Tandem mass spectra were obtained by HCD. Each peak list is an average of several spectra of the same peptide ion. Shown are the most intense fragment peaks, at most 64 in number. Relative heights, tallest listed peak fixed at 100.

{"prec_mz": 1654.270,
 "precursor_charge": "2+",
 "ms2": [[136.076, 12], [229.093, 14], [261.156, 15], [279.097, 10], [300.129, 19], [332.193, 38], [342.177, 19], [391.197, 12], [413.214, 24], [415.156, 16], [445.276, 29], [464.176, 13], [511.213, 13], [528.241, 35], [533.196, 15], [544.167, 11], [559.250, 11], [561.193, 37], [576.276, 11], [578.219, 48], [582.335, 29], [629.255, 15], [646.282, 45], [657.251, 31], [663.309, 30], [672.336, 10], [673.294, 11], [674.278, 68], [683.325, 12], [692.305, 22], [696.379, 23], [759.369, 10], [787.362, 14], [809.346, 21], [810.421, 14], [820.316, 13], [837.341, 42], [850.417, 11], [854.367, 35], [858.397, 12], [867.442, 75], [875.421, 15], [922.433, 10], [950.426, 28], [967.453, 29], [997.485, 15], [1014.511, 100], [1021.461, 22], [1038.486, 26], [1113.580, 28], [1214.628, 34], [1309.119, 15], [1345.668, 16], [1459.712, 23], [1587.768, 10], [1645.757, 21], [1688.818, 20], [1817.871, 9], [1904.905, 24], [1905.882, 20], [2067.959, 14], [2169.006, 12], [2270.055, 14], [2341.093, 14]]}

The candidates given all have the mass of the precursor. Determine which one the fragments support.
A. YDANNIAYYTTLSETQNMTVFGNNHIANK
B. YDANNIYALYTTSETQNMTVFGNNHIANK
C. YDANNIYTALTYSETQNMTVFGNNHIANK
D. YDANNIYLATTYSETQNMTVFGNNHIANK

D. Matched b and y ions stand at 20 for A, 23 for B, 23 for C and 27 for D.

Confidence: 0.99
Ion assignments:
261.156,y2
332.193,y3
445.276,y4
582.335,y5
696.379,y6
810.421,y7
867.442,y8
1014.511,y9
1113.580,y10
1214.628,y11
1345.668,y12
1459.712,y13
1587.768,y14
1688.818,y15
1817.871,y16
1904.905,y17
2067.959,y18
2169.006,y19
2270.055,y20
2341.093,y21
1309.119,y23^2
279.097,b2
464.176,b4
578.219,b5
854.367,b7
967.453,b8
1038.486,b9
850.417,y8-NH3
997.485,y9-NH3
561.193,b5-NH3
673.294,b6-H2O
674.278,b6-NH3
837.341,b7-NH3
950.426,b8-NH3
1021.461,b9-NH3
1645.757,p-NH3^2
229.093,internal-NN
300.129,internal-ANN
342.177,internal-NNI
391.197,internal-NIY
413.214,internal-ANNI
415.156,internal-DANN
136.076,imm. Y
1905.882,y17 M+1